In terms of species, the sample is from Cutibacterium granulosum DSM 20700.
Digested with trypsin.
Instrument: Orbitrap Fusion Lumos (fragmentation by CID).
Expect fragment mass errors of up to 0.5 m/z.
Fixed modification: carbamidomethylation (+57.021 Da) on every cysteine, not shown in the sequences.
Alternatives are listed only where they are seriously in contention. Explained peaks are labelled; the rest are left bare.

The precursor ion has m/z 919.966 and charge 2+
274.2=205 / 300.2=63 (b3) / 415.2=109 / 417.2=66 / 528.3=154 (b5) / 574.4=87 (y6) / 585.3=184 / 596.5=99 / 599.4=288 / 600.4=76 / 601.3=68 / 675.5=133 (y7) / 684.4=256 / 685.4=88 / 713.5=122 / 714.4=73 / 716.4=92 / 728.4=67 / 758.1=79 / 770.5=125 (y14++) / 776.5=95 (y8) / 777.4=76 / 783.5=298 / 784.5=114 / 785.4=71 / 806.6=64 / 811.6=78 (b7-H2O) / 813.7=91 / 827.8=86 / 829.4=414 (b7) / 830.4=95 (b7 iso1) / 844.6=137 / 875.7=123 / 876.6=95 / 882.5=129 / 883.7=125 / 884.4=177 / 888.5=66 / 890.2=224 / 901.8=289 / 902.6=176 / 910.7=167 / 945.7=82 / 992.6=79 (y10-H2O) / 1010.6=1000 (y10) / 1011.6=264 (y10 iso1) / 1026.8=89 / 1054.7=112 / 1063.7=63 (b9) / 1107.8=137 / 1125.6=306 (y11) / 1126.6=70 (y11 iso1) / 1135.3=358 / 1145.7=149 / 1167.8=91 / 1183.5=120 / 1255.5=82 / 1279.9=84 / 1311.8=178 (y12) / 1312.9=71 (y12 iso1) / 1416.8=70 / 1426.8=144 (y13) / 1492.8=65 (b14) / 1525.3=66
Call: IADIDWDPHTTGGIISK - almost certain
Mods: none | Bond coverage: 9 of 16 | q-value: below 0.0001 | Residues the ladder does not order: I1-D3, P8-H9, G12-I14, I15-K17